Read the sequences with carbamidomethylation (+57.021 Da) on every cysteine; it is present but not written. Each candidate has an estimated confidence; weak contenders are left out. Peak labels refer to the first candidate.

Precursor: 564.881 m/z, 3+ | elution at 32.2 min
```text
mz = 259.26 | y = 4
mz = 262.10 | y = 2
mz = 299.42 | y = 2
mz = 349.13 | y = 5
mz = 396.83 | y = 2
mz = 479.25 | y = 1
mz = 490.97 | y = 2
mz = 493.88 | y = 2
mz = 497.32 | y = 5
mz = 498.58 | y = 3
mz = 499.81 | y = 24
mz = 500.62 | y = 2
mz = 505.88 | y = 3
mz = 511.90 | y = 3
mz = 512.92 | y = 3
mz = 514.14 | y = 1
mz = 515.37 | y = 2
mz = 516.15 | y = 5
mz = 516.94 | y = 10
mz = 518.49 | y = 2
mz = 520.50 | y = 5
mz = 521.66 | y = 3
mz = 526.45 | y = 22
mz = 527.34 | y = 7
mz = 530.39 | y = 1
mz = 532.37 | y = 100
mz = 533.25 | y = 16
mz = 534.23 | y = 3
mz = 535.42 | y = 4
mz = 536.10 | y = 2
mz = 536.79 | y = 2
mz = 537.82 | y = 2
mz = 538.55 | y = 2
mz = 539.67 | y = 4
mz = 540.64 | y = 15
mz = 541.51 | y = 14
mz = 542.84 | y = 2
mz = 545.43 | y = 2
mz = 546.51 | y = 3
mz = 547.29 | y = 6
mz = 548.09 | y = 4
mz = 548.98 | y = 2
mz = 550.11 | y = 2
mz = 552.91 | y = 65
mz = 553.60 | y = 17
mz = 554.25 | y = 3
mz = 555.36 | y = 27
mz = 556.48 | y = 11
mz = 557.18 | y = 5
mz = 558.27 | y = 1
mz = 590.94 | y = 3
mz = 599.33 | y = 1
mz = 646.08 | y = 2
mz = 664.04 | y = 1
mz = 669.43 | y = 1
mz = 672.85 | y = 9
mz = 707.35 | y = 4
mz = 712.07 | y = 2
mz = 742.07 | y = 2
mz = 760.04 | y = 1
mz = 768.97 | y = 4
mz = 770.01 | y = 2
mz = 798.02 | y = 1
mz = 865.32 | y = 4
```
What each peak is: 349.13: y3, 497.32: y8^2, 516.94: y5, 532.37: prec-H3PO4^3, 539.67: b10-H3PO4^2, 672.85: b12^2, 865.32: y7
Proposed peptides:
#1 HDTSASTQS[Phospho]T[Phospho]PASSR (confidence 65%)
#2 HDTSAST[Phospho]QS[Phospho]TPASSR (confidence 15%)
#3 HDTSAST[Phospho]QST[Phospho]PASSR (confidence 10%)
Positional isomers that this scan does not fully resolve.
Organism: Mus musculus; Neutral mass: 1691.621 Da

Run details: Sample from Mus musculus. Global hippocampal phosphoproteome profiling of the 5XFAD familial Alzheimer's disease mouse model versus wild-type mice across three ages (three, six and nine months) with equal numbers of males and females. These runs belong to the nine-month time point. Digestion enzyme: trypsin. These are CID spectra acquired on LTQ Orbitrap Elite. Fragments were measured at unit resolution, so match them within 0.5 m/z.